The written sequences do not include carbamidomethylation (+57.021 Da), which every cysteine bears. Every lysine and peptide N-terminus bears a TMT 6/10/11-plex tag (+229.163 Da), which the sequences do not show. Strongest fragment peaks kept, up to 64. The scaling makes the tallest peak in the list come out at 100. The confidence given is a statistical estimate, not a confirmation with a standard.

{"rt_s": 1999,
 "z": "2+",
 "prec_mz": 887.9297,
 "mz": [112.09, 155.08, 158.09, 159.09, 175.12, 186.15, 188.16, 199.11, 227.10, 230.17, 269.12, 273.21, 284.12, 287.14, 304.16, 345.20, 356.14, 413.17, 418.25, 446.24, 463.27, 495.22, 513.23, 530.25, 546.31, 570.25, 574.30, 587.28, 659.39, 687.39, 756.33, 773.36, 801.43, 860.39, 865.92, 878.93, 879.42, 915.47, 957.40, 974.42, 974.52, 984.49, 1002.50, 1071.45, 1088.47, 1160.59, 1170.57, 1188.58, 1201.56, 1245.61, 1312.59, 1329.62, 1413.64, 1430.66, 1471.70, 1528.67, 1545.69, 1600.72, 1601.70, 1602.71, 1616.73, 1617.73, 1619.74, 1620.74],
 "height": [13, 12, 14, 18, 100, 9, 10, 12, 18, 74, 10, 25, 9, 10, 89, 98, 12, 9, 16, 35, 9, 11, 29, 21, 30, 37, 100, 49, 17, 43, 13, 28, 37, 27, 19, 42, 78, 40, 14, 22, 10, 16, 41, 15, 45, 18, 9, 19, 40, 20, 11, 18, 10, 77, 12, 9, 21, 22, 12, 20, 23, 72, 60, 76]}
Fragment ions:
175.12 y1 +R
304.16 y2 +E
530.25 y4 +PE
587.28 y5 +G
773.36 y6 +W
860.39 y7 +S
974.42 y8 +N
1088.47 y9 +N
1201.56 y10 +I
1329.62 y11 +Q
1430.66 y12 +T
345.20 b1 +N[Deamidated]
446.24 b2 +T
574.30 b3 +Q
687.39 b4 +I
801.43 b5 +N
915.47 b6 +N
1002.50 b7 +S
1188.58 b8 +W
1245.61 b9 +G
1471.70 b11 +PE
158.09 y1-NH3
287.14 y2-NH3
513.23 y4-NH3
570.25 y5-NH3
756.33 y6-NH3
957.40 y8-NH3
1071.45 y9-NH3
1312.59 y11-NH3
1413.64 y12-NH3
984.49 b7-H2O
1170.57 b8-H2O
418.25 a2
546.31 a3
659.39 a4
974.52 a7
1160.59 a8
878.93 p-H2O++
879.42 p-NH3++
155.08 int GP
199.11 int PE-CO
227.10 int PE
284.12 int GPE
356.14 int PEE
413.17 int GPEE
112.09 immonium R-NH3
159.09 immonium W
230.17 intact tag
Best hit: N[Deamidated]TQINNSWGPEER - 99%
Formula: C72[13C]4H116N21[15N]O27
Calculated monoisotopic mass: 1773.8485 Da
Intensity explained: 79%
Backbone bonds with an ion: 11 of 12
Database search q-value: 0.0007
Neutral mass: 1773.845 Da

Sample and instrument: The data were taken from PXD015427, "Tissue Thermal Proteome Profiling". Sample species: Rattus norvegicus. The proteins underwent trypsin digestion. Recorded with HCD fragmentation (instrument: Q Exactive).